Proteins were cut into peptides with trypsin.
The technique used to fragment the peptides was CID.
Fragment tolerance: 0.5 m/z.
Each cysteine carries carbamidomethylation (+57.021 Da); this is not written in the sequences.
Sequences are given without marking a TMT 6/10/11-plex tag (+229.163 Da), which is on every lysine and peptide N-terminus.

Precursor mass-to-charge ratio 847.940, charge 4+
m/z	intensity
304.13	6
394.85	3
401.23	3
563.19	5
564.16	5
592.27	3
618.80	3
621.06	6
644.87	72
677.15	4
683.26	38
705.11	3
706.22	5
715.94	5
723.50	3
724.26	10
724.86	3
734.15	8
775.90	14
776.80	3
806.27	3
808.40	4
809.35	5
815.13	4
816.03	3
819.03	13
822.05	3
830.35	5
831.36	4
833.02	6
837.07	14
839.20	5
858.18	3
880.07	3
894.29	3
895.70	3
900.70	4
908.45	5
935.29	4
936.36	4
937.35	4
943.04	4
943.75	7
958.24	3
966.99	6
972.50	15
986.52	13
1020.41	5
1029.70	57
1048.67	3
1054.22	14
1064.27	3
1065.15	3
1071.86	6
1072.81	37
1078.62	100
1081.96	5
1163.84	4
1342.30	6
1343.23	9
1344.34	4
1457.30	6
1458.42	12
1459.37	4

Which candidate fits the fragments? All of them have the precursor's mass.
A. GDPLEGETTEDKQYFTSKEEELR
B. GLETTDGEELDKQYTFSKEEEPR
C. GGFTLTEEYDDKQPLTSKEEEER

Candidate C: GGFTLTEEYDDKQPLTSKEEEER. Matched b and y fragment ions: 2 for A, 3 for B and 23 for C.

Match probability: 99%
Ions assigned: 644.87 = y12³⁺, 683.26 = y13³⁺, 1072.81 = y14-NH3²⁺ or y14-H2O²⁺, 775.90 = y15³⁺, 819.03 = y16³⁺, 724.26 = y10²⁺, 1457.30 = b11, 1020.41 = b14²⁺, 935.29 = b7, 1064.27 = b8, 592.27 = b4, 705.11 = b5, 806.27 = b6